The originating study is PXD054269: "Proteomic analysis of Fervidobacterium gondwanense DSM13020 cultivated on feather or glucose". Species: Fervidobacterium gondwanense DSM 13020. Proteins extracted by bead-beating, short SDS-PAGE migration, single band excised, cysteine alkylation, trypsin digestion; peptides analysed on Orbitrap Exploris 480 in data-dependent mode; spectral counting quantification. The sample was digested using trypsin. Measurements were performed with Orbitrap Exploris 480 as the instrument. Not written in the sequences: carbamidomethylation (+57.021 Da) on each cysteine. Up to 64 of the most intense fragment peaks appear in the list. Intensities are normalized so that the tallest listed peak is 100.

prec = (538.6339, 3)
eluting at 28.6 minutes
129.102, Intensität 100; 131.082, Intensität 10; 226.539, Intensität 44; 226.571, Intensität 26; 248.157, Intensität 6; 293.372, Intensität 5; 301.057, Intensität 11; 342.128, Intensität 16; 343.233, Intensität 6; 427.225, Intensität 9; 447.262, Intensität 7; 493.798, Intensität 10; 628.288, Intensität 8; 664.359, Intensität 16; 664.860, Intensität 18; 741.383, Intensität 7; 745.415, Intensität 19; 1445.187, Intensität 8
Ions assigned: {"248.157": "y2 +TK", "447.262": "y4 +AQ", "745.415": "y7 +NAL", "493.798": "y9^2 +IK", "664.359": "y12^2 +PED", "628.288": "b6", "741.383": "b7 +I", "129.102": "y1-H2O", "131.082": "a2", "342.128": "internal PED", "664.860": "y12^2+i"}
Top candidate: SAKPEDIKNALAQTK, strong
Modified residues: none
Molecular formula: C69H120N20O24
Intensity explained: 66%
Protein match: Amino acid/amide ABC transporter substrate-binding protein, HAAT family (TC 3.A.1.4.-) (SAMN02745226_00285, A0A1M7RWZ1)
Residues: 317-331
Residues whose order the peaks leave open: S1-K3, P4-D6, N9-L11, A12-Q13, T14-K15